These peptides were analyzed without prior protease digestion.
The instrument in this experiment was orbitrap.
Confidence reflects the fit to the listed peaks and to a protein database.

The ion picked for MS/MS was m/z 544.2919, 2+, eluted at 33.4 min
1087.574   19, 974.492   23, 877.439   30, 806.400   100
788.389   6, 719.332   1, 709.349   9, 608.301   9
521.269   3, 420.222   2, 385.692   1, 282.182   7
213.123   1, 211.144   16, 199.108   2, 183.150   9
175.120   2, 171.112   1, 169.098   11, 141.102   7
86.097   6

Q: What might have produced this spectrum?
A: LPAPTSTSTGR
Confidence in the match: near certain

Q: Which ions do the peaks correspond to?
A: 86.097 = L/I immonium | 141.102 = internal PA-CO | 169.098 = internal PA | 171.112 = internal PT-CO | 175.120 = y1 | 183.150 = a2 | 199.108 = internal PT | 211.144 = b2 | 282.182 = b3 | 420.222 = y4 | 521.269 = y5 | 608.301 = y6 | 709.349 = y7 | 788.389 = y8-H2O | 806.400 = y8 | 877.439 = y9 | 974.492 = y10 | 1087.574 = p

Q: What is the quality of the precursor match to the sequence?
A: The computed m/z is 544.2907; the error is therefore +2.1 ppm.